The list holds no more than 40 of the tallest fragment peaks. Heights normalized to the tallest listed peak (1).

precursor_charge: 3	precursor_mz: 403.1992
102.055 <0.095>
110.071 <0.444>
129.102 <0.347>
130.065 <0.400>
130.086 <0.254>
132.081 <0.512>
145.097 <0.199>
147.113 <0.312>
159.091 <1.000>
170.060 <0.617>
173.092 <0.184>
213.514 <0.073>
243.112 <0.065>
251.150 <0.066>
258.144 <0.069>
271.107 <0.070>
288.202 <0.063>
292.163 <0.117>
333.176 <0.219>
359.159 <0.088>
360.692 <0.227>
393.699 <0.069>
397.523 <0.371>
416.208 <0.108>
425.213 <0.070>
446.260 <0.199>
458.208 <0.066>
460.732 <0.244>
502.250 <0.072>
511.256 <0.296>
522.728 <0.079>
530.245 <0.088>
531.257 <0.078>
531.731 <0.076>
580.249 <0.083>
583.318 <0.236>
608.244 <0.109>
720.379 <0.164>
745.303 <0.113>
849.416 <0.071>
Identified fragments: y1 +K (147.113), y3 +GE (333.176), y4 +L (446.260), y5 +H (583.318), y5++ (292.163), y6 +H (720.379), y6++ (360.692), y7 +E (849.416), y7++ (425.213), y8++ +A (460.732), y9++ +T (511.256), y1-H2O (129.102), y1-NH3 (130.086), y2-H2O (258.144), y7-H2O++ (416.208), y9-H2O++ (502.250), precursor-NH3+++ (397.523), internal-TA-CO (145.097), internal-TA (173.092), internal-HL (251.150), immonium E (102.055), immonium H (110.071), immonium W (159.091)
Candidate sequences:
1) WTAEHHLGEK	99%
PTMs: none
Formula: C54H78N16O16
Share of listed intensity explained: 67%
Source protein: Coronin-2A (Coro2a, Q8C0P5)
Position in protein: 452-461
Organism: Mus musculus
Precursor neutral mass: 1206.576 Da

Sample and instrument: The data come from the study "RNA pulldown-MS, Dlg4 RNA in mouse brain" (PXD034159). The sample analysed here came from Mus musculus. Recorded for this sample: material: brain lysate; extract: RNA pulldown eluate (biotin elution). Proteins were cut into peptides with trypsin. Mass spectrometer used: Q Exactive HF.